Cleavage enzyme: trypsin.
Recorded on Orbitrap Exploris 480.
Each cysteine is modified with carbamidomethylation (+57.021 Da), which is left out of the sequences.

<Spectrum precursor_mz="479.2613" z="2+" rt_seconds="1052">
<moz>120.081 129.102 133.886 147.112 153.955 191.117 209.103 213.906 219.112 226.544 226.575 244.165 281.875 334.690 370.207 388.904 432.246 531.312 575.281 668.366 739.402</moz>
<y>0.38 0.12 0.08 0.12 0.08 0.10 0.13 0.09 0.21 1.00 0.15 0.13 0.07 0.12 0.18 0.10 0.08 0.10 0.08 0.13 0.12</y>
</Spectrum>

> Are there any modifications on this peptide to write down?
Modifications to report: none.

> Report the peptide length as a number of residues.
The peptide has 9 residues.

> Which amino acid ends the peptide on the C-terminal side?
Lysine (K).

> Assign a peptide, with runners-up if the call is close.
- FAAHVTSPK 99%

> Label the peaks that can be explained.
120.081 imm(F); 129.102 y1-H2O+; 147.112 y1+; 191.117 a2+; 209.103 int. AH; 219.112 b2+; 244.165 y2+; 334.690 y6++; 370.207 y7++; 432.246 y4+; 531.312 y5+; 668.366 y6+; 739.402 y7+